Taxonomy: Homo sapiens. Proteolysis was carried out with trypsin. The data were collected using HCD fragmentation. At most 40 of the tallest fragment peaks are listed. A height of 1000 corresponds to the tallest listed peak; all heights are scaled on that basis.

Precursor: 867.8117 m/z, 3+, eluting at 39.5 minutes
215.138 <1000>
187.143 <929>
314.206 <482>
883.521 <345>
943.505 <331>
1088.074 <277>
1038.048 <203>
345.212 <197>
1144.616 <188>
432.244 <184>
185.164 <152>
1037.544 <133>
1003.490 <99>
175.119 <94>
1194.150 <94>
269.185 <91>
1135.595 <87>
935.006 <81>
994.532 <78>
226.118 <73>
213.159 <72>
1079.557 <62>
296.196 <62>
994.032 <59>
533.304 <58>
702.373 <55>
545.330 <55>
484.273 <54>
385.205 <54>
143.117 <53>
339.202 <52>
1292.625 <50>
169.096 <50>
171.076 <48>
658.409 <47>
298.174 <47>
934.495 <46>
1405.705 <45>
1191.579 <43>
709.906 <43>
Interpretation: TLVITSTPASPN[+0.9840]RELHPQLLSPTK
Estimated probability: 99%
Chemical formula: C115H193N31O37; Calculated monoisotopic mass: 2600.4174 Da; Error: -1.6 ppm; Matched intensity: 87%; Source protein: Guanine nucleotide exchange factor for Rab-3A (RAB3IL1, Q8TBN0); Location: 159-182; Neutral mass: 2600.413 Da
Peak annotations:
  169.096 internal PA
  185.164 internal LV-CO
  187.143 a2+
  213.159 internal LV
  215.138 b2+
  226.118 internal PQ
  296.196 b3-H2O+
  298.174 internal LSP
  314.206 b3+
  339.202 internal PQL
  345.212 y3+
  432.244 y4+
  545.330 y5+
  658.409 y6+
  709.906 y12++
  883.521 y8+
  934.495 y17-H2O++
  943.505 y17++
  994.032 y18++
  994.532 y18++ isotope
  1037.544 y19++
  1038.048 y19++ isotope
  1079.557 y20-NH3++
  1088.074 y20++
  1135.595 y21-H2O++
  1144.616 y21++
  1194.150 y22++